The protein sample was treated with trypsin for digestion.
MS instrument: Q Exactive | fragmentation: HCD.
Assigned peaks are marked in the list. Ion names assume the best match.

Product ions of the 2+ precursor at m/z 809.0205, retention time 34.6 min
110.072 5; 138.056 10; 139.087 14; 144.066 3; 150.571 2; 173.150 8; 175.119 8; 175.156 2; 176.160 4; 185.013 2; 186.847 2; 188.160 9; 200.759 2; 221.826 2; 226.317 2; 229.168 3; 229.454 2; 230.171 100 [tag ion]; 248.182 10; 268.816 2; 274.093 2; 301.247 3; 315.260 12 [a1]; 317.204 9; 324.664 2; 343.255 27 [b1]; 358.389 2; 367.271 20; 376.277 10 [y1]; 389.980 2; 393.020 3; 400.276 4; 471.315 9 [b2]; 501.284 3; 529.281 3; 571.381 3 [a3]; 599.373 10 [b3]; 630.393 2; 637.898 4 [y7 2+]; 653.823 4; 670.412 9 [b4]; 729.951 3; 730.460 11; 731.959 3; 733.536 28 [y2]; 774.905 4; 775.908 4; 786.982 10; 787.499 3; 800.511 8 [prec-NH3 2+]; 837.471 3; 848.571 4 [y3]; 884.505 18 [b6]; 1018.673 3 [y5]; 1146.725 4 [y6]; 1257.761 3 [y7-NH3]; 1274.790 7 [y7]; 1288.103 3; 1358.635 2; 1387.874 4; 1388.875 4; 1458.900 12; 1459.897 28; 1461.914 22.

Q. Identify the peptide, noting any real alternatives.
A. [TMT6plex]-IQQAVDK[TMT6plex]K[TMT6plex]
Confidence: very strong

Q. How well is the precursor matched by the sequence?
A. Theory gives m/z 809.0188; the error is then +2.1 ppm.